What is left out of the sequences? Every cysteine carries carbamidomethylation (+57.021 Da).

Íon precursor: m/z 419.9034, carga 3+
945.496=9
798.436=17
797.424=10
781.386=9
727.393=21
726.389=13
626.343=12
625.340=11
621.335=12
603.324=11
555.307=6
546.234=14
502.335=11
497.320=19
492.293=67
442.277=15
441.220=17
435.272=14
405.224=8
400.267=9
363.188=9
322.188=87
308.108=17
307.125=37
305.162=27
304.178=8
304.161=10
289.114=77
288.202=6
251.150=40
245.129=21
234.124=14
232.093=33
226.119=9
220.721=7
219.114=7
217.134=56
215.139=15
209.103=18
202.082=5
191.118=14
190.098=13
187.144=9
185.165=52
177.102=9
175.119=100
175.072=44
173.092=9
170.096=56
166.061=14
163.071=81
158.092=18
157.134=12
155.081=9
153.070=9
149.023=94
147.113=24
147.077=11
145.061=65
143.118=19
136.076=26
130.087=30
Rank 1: LHALTTEGIFR - very strong
Mods: none
Formula: C57H92N16O16
Bond coverage: 6 of 10
Taxon: Equus caballus
Peak assignments:
945.496=9 [none]
798.436=17 [none]
797.424=10 [none]
781.386=9 [none]
727.393=21 [none]
726.389=13 [none]
626.343=12 [none]
625.340=11 [none]
621.335=12 [y5]
603.324=11 [y5-H2O]
555.307=6 [none]
546.234=14 [none]
502.335=11 [none]
497.320=19 [none]
492.293=67 [y4]
442.277=15 [none]
441.220=17 [none]
435.272=14 [b4]
405.224=8 [none]
400.267=9 [none]
363.188=9 [none]
322.188=87 [b3]
308.108=17 [none]
307.125=37 [none]
305.162=27 [y2-NH3]
304.178=8 [b3-H2O]
304.161=10 [none]
289.114=77 [none]
288.202=6 [none]
251.150=40 [b2]
245.129=21 [none]
234.124=14 [none]
232.093=33 [none]
226.119=9 [none]
220.721=7 [none]
219.114=7 [none]
217.134=56 [none]
215.139=15 [none]
209.103=18 [none]
202.082=5 [none]
191.118=14 [none]
190.098=13 [none]
187.144=9 [none]
185.165=52 [none]
177.102=9 [none]
175.119=100 [y1]
175.072=44 [none]
173.092=9 [none]
170.096=56 [none]
166.061=14 [none]
163.071=81 [none]
158.092=18 [y1-NH3]
157.134=12 [none]
155.081=9 [none]
153.070=9 [none]
149.023=94 [none]
147.113=24 [none]
147.077=11 [none]
145.061=65 [none]
143.118=19 [none]
136.076=26 [none]
130.087=30 [none]
Apparently also in the isolation window: LVPFATALHER (3+), giving 304.161 y2, 441.220 y3, 625.340 y5, 726.389 y6, 797.424 y7

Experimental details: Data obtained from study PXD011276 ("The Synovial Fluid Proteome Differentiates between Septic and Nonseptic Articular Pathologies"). The sample material stems from Equus caballus. Recorded for this sample: material: synovial fluid; health: healthy; collection: post mortem, abattoir; extract: ProteoMiner low-abundance protein enrichment, on-bead tryptic digest. Digestion was done with trypsin. Which instrument? Q Exactive.